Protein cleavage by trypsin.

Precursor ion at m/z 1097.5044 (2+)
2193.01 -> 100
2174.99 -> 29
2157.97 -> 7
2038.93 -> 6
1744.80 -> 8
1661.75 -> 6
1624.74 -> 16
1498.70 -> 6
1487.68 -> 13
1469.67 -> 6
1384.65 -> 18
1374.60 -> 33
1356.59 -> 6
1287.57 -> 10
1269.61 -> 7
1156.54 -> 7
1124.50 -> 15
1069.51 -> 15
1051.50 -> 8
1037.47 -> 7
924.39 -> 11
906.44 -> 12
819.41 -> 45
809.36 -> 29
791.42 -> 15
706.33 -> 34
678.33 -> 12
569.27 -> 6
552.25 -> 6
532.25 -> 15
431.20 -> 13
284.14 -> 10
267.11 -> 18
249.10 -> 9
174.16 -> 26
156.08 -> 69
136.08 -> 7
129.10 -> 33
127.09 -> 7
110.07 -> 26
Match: GPSQAQHISYSLDGGYTFEH
Confidence: fairly high
PTMs: none | Elemental formula: C97H136N26O33 | Precursor error: +8.2 ppm | Cleavages seen: 11 of 19 | Termini: one end was not made by the enzyme | Residues whose order the peaks leave open: G1-Q6, T17-E19
Peak identities: 156.08 y1+ | 819.41 b8+ | 706.33 b7+ | 110.07 Imm-H | 1384.65 b13+ | 267.11 y2-H2O+ | 1069.51 b10+ | 791.42 a8+ | 678.33 a7+ | 906.44 b9+ | 1051.50 b10-H2O+ | 1744.80 b17-H2O+ | 1269.61 b12+ | 1156.54 b11+ | 127.09 a2+ | 136.08 Imm-Y | 552.25 b6-NH3+ | 1498.70 b15+ | 569.27 b6+ | 1661.75 b16+ | 2038.93 b19+